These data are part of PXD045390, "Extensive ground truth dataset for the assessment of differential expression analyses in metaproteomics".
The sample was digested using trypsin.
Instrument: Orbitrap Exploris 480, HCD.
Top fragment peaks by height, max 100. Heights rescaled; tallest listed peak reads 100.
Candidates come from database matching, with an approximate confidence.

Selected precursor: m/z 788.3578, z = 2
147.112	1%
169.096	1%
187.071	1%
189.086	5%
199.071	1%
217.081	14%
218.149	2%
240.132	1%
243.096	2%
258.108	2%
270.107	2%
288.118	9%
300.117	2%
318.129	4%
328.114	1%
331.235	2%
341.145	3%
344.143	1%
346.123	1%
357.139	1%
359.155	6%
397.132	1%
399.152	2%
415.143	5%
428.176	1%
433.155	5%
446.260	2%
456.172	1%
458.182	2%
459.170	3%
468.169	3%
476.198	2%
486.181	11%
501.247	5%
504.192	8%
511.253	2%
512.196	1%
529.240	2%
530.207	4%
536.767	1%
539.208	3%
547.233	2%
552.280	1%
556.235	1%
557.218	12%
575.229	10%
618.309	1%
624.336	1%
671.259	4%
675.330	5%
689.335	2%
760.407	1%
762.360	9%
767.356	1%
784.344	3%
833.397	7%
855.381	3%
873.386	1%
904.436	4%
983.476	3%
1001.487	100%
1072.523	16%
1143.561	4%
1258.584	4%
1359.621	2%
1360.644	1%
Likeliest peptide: SETDAAPAASGGDDIAK 99%
Molecular formula: C63H102N18O29
Monoisotopic mass: 1574.7060 Da
Bonds covered: 14 of 16
Observed mass: 1574.701 Da
Annotation: y1+ = 147.11 | y2+ = 218.15 | y3+ = 331.24 | y4+ = 446.26 | y6+ = 618.31 | y7+ = 675.33 | y8+ = 762.36 | y9+ = 833.40 | y10+ = 904.44 | y11+ = 1001.49 | y11++ = 501.25 | y12+ = 1072.52 | y12++ = 536.77 | y13+ = 1143.56 | y14+ = 1258.58 | b2+ = 217.08 | b3+ = 318.13 | b4+ = 433.16 | b5+ = 504.19 | b6+ = 575.23 | y11-H2O+ = 983.48 | b2-H2O+ = 199.07 | b3-H2O+ = 300.12 | b4-H2O+ = 415.14 | b5-H2O+ = 486.18 | b6-H2O+ = 557.22 | a2+ = 189.09 | a5+ = 476.20 | a6+ = 547.23 | int(AP) = 169.10 | int(DA) = 187.07 | int(AAP) = 240.13 | int(DAA) = 258.11 | int(TDA-H2O) = 270.11 | int(TDA) = 288.12 | int(ETD-H2O) = 328.11 | int(DDI) = 344.14 | int(ETD) = 346.12 | int(TDAA) = 359.16